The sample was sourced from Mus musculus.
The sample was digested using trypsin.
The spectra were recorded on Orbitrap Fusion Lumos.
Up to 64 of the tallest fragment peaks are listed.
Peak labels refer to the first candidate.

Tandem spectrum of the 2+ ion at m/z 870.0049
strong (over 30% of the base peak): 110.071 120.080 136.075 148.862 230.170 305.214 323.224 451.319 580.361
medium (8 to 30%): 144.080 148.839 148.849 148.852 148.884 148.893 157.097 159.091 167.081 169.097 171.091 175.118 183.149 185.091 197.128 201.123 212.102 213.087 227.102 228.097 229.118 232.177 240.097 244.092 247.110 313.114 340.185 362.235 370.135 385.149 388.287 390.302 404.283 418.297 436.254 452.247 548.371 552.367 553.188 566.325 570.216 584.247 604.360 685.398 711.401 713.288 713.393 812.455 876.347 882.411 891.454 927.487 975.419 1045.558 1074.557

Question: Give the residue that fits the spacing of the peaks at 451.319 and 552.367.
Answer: Measured gap 101.048 versus residue mass 101.048: a match to threonine (T).

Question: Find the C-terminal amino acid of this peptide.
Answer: Lysine, written K.

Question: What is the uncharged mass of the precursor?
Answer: It is 1737.995 Da, since (m/z − 1.00728) × 2 gives that value.

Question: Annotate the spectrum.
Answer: 451.319 [y1], 552.367 [y2], 362.235 [b1], 566.325 [b3], 713.393 [b4], 812.455 [b5], 927.487 [b6], 1074.557 [b7], 685.398 [a4], 120.080 [immonium F], 305.214 [tag ion]

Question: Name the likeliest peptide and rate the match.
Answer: (+304.21)-GFGFVDFITK(+304.21)
Confidence: very strong

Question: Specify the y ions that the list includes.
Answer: y1 and y2.

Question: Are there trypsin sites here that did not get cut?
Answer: It has none.